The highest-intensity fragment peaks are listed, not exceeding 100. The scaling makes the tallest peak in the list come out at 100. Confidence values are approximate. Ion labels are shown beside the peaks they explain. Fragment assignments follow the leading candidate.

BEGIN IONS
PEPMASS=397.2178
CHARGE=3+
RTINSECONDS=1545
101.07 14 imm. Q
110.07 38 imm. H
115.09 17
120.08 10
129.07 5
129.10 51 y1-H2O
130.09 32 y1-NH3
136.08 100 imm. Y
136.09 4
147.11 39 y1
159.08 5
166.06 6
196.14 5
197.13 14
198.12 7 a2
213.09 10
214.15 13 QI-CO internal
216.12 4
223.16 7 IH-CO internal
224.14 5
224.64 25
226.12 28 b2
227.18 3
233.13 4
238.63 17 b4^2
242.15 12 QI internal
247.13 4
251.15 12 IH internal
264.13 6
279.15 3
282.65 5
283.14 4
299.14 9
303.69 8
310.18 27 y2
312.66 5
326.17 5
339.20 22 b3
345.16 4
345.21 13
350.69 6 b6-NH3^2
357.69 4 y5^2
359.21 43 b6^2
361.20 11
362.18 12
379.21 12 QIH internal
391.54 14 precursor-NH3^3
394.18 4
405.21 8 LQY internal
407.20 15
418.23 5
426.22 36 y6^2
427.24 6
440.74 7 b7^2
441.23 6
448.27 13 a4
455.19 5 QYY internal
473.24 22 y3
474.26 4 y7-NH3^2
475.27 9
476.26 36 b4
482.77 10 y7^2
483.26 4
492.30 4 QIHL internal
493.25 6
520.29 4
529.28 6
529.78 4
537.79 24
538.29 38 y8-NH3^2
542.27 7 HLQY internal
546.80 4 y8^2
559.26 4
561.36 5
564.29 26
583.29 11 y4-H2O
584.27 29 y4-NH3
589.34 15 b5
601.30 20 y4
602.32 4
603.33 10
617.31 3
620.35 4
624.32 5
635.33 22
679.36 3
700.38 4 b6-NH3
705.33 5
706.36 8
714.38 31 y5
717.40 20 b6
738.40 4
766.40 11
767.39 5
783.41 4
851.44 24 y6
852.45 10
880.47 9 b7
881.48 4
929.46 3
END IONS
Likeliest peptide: PQIHLQYYK (very strong)
Modifications: none
Theoretical neutral mass: 1188.6291 Da
Precursor mass error: +2.0 ppm
Intensity explained: 66%
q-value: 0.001
Protein's organism: Akkermansia muciniphila
Specificity: one end was not made by the enzyme
Order not fixed by the main ion series: none

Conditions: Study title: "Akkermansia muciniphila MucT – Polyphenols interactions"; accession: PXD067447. organism=Akkermansia muciniphila ATCC BAA-835. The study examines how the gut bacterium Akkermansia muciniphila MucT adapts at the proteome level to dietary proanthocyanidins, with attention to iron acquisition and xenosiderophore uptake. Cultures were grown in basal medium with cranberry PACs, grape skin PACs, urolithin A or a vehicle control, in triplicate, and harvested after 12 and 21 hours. Conditions of this sample: strain: MucT (ATCC BAA-835); material: cells; medium: basal medium; treatment: vehicle control; time: 21 h. The digesting enzyme was trypsin. Tandem mass spectra were obtained on Orbitrap Exploris 480 by means of HCD fragmentation.